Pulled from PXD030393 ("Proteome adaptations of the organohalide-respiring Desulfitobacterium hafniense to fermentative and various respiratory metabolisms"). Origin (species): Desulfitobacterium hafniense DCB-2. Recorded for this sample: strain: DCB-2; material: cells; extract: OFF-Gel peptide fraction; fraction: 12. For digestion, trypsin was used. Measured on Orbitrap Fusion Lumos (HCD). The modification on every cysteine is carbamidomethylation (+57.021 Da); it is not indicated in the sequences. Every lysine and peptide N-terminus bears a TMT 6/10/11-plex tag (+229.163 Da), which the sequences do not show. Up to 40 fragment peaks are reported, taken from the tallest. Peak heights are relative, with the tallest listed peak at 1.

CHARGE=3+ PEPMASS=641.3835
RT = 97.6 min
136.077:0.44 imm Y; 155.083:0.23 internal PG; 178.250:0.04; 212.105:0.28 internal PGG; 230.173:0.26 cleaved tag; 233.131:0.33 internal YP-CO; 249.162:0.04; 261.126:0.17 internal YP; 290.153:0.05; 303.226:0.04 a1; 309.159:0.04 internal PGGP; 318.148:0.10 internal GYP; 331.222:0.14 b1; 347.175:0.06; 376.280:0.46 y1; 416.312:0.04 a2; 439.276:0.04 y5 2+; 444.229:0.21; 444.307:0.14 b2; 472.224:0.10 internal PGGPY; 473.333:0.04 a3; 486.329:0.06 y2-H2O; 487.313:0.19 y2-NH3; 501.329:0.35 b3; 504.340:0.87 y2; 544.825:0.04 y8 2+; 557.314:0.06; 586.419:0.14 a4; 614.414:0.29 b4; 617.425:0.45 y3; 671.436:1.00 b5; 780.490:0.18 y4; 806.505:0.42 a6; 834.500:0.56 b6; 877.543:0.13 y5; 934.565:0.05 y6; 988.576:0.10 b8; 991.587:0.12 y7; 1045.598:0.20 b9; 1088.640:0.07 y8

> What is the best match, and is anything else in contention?
1. TLGLGYPGGPYIQK | 99%

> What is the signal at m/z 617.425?
At m/z 617.425 the ion is y3, which denotes the last 3 residues (IQK), charge 1+.

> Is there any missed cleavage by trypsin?
It has none.

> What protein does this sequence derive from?
tRNA N6-adenosine threonylcarbamoyltransferase (tsaD, Q24QC9), residues 179 to 192.

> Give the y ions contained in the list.
y1, y2, y3, y4, y5, y6, y7 and y8.